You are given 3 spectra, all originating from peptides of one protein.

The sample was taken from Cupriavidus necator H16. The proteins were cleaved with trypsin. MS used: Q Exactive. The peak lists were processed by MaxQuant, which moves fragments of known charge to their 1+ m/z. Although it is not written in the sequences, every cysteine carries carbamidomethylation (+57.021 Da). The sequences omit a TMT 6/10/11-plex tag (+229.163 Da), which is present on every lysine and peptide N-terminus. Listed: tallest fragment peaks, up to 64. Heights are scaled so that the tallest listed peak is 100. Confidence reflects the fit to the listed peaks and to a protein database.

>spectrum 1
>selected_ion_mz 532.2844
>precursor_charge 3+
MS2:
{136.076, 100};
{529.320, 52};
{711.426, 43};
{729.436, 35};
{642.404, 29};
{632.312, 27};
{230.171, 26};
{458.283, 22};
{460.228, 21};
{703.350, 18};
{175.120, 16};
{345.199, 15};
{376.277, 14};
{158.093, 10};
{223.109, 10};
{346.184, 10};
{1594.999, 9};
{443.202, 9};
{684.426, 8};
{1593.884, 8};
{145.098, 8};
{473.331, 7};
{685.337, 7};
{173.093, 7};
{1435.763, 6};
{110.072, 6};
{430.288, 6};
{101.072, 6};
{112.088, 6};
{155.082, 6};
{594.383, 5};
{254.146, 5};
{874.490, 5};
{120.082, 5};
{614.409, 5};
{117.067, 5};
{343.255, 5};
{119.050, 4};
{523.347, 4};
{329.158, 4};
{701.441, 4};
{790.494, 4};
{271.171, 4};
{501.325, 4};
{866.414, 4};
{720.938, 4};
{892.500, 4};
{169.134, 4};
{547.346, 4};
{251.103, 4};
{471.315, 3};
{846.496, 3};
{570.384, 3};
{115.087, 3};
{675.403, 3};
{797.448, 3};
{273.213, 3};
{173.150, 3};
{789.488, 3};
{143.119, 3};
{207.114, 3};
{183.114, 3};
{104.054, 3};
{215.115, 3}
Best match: DIALSYATANGGGR (99%)
Annotated peaks: [(112.088, "imm. R-NH3"), (136.076, "imm. Y"), (145.098, "int AT-CO"), (155.082, "int AT-H2O"), (158.093, "y1-NH3"), (173.093, "int AT"), (175.120, "y1"), (215.115, "y2-NH3"), (223.109, "int SY-CO"), (230.171, "intact tag"), (251.103, "int SY"), (329.158, "y4-NH3"), (345.199, "b1"), (346.184, "y4"), (430.288, "a2"), (443.202, "y5-NH3"), (458.283, "b2"), (460.228, "y5"), (501.325, "a3"), (529.320, "b3"), (614.409, "a4"), (632.312, "y7"), (642.404, "b4"), (685.337, "y8-H2O"), (701.441, "a5"), (703.350, "y8"), (711.426, "b5-H2O"), (729.436, "b5"), (866.414, "y9"), (874.490, "b6-H2O"), (892.500, "b6")]

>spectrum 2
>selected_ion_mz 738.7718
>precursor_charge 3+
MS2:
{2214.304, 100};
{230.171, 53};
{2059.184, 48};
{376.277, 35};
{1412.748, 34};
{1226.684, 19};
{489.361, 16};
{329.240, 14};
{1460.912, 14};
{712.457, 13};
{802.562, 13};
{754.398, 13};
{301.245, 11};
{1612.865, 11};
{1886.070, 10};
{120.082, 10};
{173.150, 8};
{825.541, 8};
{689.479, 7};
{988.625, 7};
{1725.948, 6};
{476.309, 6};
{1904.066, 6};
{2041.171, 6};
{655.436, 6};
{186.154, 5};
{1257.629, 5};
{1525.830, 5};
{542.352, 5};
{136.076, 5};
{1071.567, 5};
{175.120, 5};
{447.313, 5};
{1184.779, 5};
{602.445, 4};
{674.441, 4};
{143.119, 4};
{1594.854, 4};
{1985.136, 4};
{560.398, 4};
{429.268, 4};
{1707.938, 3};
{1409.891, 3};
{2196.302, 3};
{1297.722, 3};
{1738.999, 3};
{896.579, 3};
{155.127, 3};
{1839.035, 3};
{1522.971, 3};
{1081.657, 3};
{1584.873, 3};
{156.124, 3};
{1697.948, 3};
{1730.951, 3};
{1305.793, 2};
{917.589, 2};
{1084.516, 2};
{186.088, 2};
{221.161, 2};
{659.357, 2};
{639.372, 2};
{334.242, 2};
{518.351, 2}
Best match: VFYDKDADLSLIK (99%)
Annotated peaks: [(120.082, "imm. F"), (136.076, "imm. Y"), (230.171, "intact tag"), (301.245, "a1"), (329.240, "b1"), (376.277, "y1"), (476.309, "b2"), (489.361, "y2"), (602.445, "y3"), (639.372, "b3"), (659.357, "int DKDA"), (689.479, "y4"), (754.398, "b4"), (802.562, "y5"), (917.589, "y6"), (988.625, "y7"), (1226.684, "b6"), (1297.722, "b7"), (1412.748, "b8"), (1460.912, "y9"), (1525.830, "b9"), (1584.873, "a10"), (1594.854, "b10-H2O"), (1612.865, "b10"), (1697.948, "a11"), (1707.938, "b11-H2O"), (1725.948, "b11"), (1738.999, "y11"), (1839.035, "b12"), (1886.070, "y12"), (2214.304, "p")]

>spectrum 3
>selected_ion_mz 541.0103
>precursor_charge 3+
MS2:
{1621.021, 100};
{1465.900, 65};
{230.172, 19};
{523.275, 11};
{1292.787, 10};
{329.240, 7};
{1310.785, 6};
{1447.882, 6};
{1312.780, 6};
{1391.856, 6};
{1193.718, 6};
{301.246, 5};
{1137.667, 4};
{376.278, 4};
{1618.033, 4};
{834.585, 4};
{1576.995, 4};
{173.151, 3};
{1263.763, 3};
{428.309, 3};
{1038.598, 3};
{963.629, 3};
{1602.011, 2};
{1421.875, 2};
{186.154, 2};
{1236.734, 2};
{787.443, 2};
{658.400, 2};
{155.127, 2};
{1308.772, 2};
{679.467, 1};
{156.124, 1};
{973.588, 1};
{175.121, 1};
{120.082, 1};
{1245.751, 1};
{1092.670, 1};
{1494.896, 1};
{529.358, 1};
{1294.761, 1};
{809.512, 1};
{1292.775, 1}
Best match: VVTEETKK (99%)
Annotated peaks: [(230.172, "intact tag"), (301.246, "a1"), (329.240, "b1"), (376.278, "y1"), (428.309, "b2"), (529.358, "b3"), (658.400, "b4"), (787.443, "b5"), (834.585, "y3"), (963.629, "y4"), (1092.670, "y5"), (1193.718, "y6"), (1245.751, "b7"), (1292.787, "y7"), (1621.021, "p")]

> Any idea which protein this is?
Ketol-acid reductoisomerase (NADP(+)) (ilvC, Q0KCU2).

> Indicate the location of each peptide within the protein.
VFYDKDADLSLIK (3-15), DIALSYATANGGGR (162-175), VVTEETKK (265-272).

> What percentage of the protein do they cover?
covered=35; length=338 residues; coverage=10%